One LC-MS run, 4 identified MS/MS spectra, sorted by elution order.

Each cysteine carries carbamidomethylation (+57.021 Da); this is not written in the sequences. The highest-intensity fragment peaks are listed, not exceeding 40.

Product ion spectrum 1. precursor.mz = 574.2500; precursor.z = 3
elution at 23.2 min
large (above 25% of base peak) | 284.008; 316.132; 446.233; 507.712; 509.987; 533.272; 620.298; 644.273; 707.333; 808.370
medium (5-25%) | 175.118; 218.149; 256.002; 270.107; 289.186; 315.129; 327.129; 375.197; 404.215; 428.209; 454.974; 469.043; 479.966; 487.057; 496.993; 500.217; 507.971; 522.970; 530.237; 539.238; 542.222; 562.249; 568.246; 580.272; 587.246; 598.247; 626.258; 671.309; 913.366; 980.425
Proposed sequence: PAM[+15.9949]PSSGPGDTSSSAAER (confident, 99%)
Formula: C67H109N21O30S
Bonds covered: 12 of 17
Ions assigned: y1+ (175.118), internal PGD (270.107), b3+ (316.132), internal GPGD (327.129), y3+ (375.197), y4+ (446.233), b5+ (500.217), y11-H2O++ (530.237), y5+ (533.272), y11++ (539.238), p-H2O+++ (568.246), b7-CH4SO+ (580.272), b6+ (587.246), y6+ (620.298), b7-H2O+ (626.258), b7+ (644.273), y7+ (707.333), y8+ (808.370), b10+ (913.366), y10+ (980.425)

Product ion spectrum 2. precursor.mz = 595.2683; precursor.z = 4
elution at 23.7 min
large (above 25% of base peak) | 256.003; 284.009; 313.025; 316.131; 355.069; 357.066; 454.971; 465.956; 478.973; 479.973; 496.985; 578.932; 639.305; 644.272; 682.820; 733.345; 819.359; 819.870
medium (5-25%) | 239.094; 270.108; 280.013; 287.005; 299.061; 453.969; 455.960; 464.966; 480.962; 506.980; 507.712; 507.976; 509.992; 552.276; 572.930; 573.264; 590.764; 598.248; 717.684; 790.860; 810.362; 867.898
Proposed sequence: PAM[+15.9949]PSSGPGDTSSSAAEREEDRK (probable, 90%)
Formula: C93H152N30O41S
Bonds covered: 7 of 22
Ions assigned: internal PGD (270.108), b3+ (316.131), y9++ (552.276), y16+++ (578.932), p-H2O++++ (590.764), y11++ (639.305), b7+ (644.272), y12++ (682.820), y13++ (733.345), y14++ (790.860), y15-H2O++ (810.362), y16++ (867.898)

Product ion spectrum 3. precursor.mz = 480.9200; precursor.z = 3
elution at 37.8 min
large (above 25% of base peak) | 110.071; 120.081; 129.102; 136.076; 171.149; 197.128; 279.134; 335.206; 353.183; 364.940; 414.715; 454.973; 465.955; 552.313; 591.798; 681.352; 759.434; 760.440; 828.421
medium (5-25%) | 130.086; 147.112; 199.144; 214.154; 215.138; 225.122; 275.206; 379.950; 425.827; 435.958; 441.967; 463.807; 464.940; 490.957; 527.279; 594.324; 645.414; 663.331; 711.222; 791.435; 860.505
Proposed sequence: QLQEIFENYKK via the M+1 peak (probable, 85%)
Formula: C66H102N16O20
Bonds covered: 5 of 10
Ions assigned: imm. F (120.081), y1-H2O+ (129.102), y1-NH3+ (130.086), imm. Y (136.076), y1+ (147.112), a2+ (214.154), b2-NH3+ (225.122), y2+ (275.206), b3-NH3+ (353.183), y6++ (414.715), y4+ (552.313), b5-H2O+ (594.324), y5+ (681.352), y6+ (828.421)

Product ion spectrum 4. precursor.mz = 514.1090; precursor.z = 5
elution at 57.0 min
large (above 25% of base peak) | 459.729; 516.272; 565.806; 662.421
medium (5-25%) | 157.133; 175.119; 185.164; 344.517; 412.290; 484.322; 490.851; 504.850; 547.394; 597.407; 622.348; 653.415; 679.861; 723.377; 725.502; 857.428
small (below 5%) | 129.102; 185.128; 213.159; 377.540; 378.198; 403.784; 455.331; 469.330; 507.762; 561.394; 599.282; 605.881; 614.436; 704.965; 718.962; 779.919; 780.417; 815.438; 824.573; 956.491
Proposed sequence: TRLLLKVLAISDLVIYRTHADR (confident, 99%)
Formula: C116H200N34O31
Bonds covered: 14 of 21
Ions assigned: internal LA-CO (157.133), y1+ (175.119), internal LA (185.128), internal VL-CO (185.164), internal VL (213.159), y8+++ (344.517), y9+++ (377.540), y6++ (378.198), b7-H2O++ (403.784), internal KVLA (412.290), y7++ (459.729), b8++ (469.330), b4+ (484.322), b9++ (504.850), y8-NH3++ (507.762), y8++ (516.272), b10++ (561.394), y9++ (565.806), b5+ (597.407), y10++ (622.348), b12-H2O++ (653.415), b12++ (662.421), y11++ (679.861), b13++ (718.962), y12++ (723.377), b6+ (725.502), y13++ (779.919), y13++ iso1 (780.417), y14++ (815.438), b7+ (824.573)

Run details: The origin of the sample is Homo sapiens. Digest: trypsin. Dissociation method: HCD.